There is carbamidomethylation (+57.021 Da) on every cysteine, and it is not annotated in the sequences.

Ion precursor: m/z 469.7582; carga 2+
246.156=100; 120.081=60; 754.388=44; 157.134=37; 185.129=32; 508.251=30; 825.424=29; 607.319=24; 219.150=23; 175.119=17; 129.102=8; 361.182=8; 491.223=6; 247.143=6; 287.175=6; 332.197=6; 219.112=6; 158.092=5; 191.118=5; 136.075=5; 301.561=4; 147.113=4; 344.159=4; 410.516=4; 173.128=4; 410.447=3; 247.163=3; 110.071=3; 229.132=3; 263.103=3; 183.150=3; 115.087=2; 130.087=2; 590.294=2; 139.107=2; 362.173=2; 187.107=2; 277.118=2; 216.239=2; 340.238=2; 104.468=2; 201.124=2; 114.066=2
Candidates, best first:
1) IAFVFDAR (prob. 99%)
Theoretical neutral mass: 937.5022 Da; Precursor neutral mass: 937.502 Da; Residues the ladder does not order: none
Labelled peaks: 175.119 y1, 246.156 y2, 361.182 y3, 508.251 y4, 607.319 y5, 754.388 y6, 825.424 y7, 185.129 b2, 332.197 b3, 158.092 y1-NH3, 229.132 y2-NH3, 344.159 y3-NH3, 491.223 y4-NH3, 590.294 y5-NH3, 157.134 a2, 191.118 int. AF-CO, 219.112 int. AF, 219.150 int. FV-CO, 247.143 int. FV, 263.103 int. FD, 362.173 int. VFD, 120.081 Imm-F

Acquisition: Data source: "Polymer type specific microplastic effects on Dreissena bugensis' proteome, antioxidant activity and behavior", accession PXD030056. The sample derives from Dreissena rostriformis bugensis. The sample was digested using trypsin. Instrument for these spectra: Q Exactive HF-X.